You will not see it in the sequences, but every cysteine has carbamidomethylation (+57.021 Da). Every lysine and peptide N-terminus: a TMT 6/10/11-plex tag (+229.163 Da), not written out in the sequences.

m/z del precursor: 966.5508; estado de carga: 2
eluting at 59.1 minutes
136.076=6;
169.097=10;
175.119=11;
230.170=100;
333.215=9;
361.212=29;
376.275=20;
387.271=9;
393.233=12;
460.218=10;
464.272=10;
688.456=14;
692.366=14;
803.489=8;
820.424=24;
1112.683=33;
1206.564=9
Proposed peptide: MPAYQPLVDQAIK
Probability correct: 0.99
Runners-up: none
Calculated monoisotopic mass: 1931.0956 Da
Mass error: -4.4 ppm
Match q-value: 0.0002
Taxon: Danio rerio
Neutral mass: 1931.087 Da
Residues the ladder does not order: P2-Y4, P6-V8, Q10-I12
Matched peaks:
ion	m/z
y1	376.275
y4	688.456
y5	803.489
y8	1112.683
b1	361.212
b4	692.366
b5	820.424
a1	333.215
PA internal	169.097
PAYQ internal	460.218
imm. Y	136.076
tag ion	230.170

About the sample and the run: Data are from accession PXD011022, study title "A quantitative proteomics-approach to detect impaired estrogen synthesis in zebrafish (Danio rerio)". The sample was taken from Danio rerio. Sample conditions: material: testis; time: 21 days exposure. The enzyme used for digestion was trypsin. Note that the instrument was Q Exactive.